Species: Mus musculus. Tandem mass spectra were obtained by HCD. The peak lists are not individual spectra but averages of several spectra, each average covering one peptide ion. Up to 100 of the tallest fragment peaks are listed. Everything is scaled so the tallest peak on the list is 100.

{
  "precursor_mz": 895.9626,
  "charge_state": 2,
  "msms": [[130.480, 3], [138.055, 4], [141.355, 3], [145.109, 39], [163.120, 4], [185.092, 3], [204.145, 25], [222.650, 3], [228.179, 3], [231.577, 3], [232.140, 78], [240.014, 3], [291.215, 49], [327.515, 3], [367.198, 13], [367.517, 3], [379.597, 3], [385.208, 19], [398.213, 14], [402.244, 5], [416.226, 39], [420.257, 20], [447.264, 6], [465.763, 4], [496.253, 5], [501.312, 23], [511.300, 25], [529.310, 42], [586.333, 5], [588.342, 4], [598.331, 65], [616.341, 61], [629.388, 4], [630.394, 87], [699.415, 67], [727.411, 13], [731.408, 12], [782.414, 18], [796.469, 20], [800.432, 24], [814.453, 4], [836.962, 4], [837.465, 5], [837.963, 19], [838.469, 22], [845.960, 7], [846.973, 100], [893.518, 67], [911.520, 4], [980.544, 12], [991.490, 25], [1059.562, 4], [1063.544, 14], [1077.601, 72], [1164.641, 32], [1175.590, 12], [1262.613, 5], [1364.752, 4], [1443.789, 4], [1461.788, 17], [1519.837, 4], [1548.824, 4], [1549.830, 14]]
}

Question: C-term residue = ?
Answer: Lysine, K.

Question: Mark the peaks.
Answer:
145.109	whole tag
185.092	internal-PS
204.145	a(1)+
232.140	b(1)+
291.215	y(1)+
385.208	internal-PSLS
398.213	b(3)-H2O+
402.244	y(2)-H2O+
416.226	b(3)+
420.257	y(2)+
447.264	y(7)-H3PO4++
496.253	y(7)++
501.312	a(4)+
511.300	b(4)-H2O+
529.310	b(4)+
588.342	a(5)+
598.331	b(5)-H2O+
616.341	b(5)+
630.394	y(4)+
699.415	y(5)-H3PO4+
731.408	y(13)-H3PO4++
782.414	b(7)-H2O+
796.469	y(6)-H3PO4+
800.432	b(7)+
846.973	prec-H3PO4++
893.518	y(7)-H3PO4+
980.544	y(8)-H3PO4+
991.490	y(7)+
1063.544	b(10)-H3PO4+
1077.601	y(9)-H3PO4+
1164.641	y(10)-H3PO4+
1175.590	y(9)+
1262.613	y(10)+
1364.752	y(12)-H3PO4+

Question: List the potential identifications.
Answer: [iTRAQ4plex]-SPSLSPSPPS[Phospho]PIEK[iTRAQ4plex]
Certainty: 99%

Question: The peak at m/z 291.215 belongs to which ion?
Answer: The peak at m/z 291.215 is y(1)+: the last residue (K), charge 1+.

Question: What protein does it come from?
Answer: Microtubule-associated protein 1B (Map1b, P14873), residues 1251 to 1264.

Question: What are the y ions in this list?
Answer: y1, y2, y4, y7, y9 and y10.

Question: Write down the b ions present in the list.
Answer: b1, b3, b4, b5 and b7.